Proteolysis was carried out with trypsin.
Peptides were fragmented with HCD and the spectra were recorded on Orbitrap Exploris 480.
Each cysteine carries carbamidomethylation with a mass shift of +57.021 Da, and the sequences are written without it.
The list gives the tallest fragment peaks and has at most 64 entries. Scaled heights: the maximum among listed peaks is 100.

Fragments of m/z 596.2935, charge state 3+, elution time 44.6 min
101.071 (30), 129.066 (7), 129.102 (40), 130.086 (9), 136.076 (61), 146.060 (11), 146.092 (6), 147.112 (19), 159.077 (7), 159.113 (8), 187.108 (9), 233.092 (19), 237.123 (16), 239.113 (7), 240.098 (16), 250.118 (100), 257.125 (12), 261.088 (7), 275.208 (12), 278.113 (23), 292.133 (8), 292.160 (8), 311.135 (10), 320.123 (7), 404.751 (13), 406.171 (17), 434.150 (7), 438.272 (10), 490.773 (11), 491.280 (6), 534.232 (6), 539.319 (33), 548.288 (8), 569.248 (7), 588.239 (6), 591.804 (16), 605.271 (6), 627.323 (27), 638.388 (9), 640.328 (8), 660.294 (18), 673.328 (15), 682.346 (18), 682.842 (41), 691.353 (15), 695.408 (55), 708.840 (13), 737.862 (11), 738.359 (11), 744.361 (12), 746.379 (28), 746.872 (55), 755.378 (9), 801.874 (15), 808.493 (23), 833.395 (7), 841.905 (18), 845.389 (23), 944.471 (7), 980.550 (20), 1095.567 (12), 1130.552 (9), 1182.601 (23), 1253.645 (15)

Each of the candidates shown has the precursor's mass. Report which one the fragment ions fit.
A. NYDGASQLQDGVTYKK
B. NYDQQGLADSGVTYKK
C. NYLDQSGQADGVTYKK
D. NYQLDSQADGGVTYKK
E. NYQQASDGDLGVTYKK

Which one? E, NYQQASDGDLGVTYKK.

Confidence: 99%
Fragment assignments: immonium Q (101.07) | y1-H2O (129.10) | y1-NH3 (130.09) | immonium Y (136.08) | y1 (147.11) | int AS (159.08) | a2 (250.12) | int QQ (257.13) | b2-NH3 (261.09) | y2 (275.21) | b2 (278.11) | y7 2+ (404.75) | b3 (406.17) | y3 (438.27) | y9 2+ (490.77) | b4 (534.23) | y4 (539.32) | y10 2+ (548.29) | b5-NH3 (588.24) | y11 2+ (591.80) | b5 (605.27) | y12 2+ (627.32) | y5 (638.39) | y13-H2O 2+ (682.35) | y13-NH3 2+ (682.84) | y13 2+ (691.35) | y6 (695.41) | y14-H2O 2+ (746.38) | y14-NH3 2+ (746.87) | y14 2+ (755.38) | y7 (808.49) | y9 (980.55) | y10 (1095.57) | y11 (1182.60) | y12 (1253.65)